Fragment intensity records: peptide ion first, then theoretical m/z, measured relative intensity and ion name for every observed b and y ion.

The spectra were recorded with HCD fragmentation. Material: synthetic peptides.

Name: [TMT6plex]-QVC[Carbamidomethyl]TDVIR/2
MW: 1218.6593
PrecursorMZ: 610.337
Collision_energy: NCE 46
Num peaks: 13
175.119 100 y1
288.203 10 y2
358.229 72 b1
387.271 50 y3
457.297 32 b2
502.298 4 y4
603.346 4 y5
617.328 12 b3
718.376 5 b4
763.377 4 y6
833.402 51 b5
862.445 7 y7
932.471 2 b6

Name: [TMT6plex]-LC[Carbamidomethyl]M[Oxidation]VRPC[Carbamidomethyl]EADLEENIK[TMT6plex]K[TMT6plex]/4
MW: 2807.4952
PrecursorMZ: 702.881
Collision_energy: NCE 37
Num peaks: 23
343.254 5 b1
367.270 3 y2^2+
376.276 9 y1
423.812 3 y3^2+
453.249 3 b5^2+
480.834 8 y4^2+
503.285 4 b2
545.355 7 y5^2+
609.877 3 y6^2+
635.345 3 y12^3+
650.320 3 b3
666.419 15 y7^2+
687.379 100 y13^3+
720.401 3 y14^3+
723.932 3 y8^2+
733.534 3 y2
759.451 5 y9^2+
811.750 1 b16^3+
823.972 3 y10^2+
860.407 3 b12^2+
903.987 1 y11^2+
952.514 8 y12^2+
1217.121 4 b16^2+

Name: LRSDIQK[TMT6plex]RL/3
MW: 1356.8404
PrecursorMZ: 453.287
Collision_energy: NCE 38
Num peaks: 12
132.102 5 y1
236.629 5 b4^2+
270.192 9 b2
288.203 5 y2
387.263 45 y4^2+
443.805 61 y5^2+
472.251 100 b4
501.319 9 y6^2+
535.830 25 b7^2+
544.835 82 y7^2+
585.336 18 b5
713.394 5 b6

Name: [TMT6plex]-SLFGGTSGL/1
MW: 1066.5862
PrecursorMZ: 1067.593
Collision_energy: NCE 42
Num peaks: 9
132.102 1 y1
189.123 2 y2
276.155 1 y3
317.202 100 b1
430.286 40 b2
577.355 13 b3
634.376 10 b4
691.398 7 b5
792.445 2 b6

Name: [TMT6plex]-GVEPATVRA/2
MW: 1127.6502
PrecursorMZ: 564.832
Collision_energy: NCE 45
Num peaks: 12
246.156 11 y2
287.192 23 b1
386.260 30 b2
515.303 100 b3
520.309 9 b8^2+
612.355 9 b4
614.362 61 y6
683.393 51 b5
743.405 8 y7
784.440 27 b6
842.473 6 y8
883.509 7 b7

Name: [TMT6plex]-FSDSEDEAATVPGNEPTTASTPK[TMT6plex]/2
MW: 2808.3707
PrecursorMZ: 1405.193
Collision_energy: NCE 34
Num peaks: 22
376.276 9 y1
377.239 4 b1
464.271 4 b2
473.328 100 y2
574.376 16 y3
579.298 40 b3
661.408 27 y4
666.330 4 b4
714.880 4 y12^2+
732.445 9 y5
795.372 11 b5
833.493 11 y6
910.399 38 b6
1031.593 42 y8
1039.442 28 b7
1110.479 25 b8
1160.636 6 y9
1181.516 35 b9
1282.564 39 b10
1331.700 5 y11
1381.632 55 b11
1428.753 98 y12

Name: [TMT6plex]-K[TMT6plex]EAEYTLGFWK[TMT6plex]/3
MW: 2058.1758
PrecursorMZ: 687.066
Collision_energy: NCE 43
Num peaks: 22
294.218 6 b1^2+
358.739 37 b2^2+
376.276 70 y1
394.258 21 b3^2+
458.779 100 b4^2+
540.310 54 b5^2+
562.355 57 y2
587.428 9 b1
590.834 37 b6^2+
647.376 9 b7^2+
675.887 21 b8^2+
709.423 15 y3
716.471 10 b2
766.445 43 y4
787.508 8 b3
879.529 13 y5
916.550 19 b4
980.577 7 y6
1079.614 7 b5
1180.661 4 b6
1343.720 2 y9
1350.767 3 b8

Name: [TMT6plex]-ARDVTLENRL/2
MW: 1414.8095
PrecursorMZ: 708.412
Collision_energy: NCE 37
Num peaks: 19
288.203 9 y2
301.207 12 b1
386.729 6 b5^2+
402.246 100 y3
443.271 6 b6^2+
457.308 18 b2
507.793 15 b7^2+
558.312 6 y9^2+
564.814 15 b8^2+
572.335 42 b3
642.865 42 b9^2+
644.373 33 y5
745.420 6 y6
772.451 6 b5
844.489 33 y7
885.536 9 b6
959.516 12 y8
1014.578 48 b7
1128.621 12 b8

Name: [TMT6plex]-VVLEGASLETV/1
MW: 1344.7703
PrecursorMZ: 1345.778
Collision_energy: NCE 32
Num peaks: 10
329.239 76 b1
428.307 89 b2
541.391 76 b3
670.434 100 b4
727.455 63 b5
798.492 73 b6
885.524 76 b7
998.608 27 b8
1127.651 58 b9
1228.699 18 b10

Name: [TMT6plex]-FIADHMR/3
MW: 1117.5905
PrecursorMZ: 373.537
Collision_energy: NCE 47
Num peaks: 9
175.119 64 y1
222.113 10 y3^2+
306.159 45 y2
377.239 100 b1
443.218 20 y3
490.323 14 b2
558.245 2 y4
561.360 2 b3
629.282 2 y5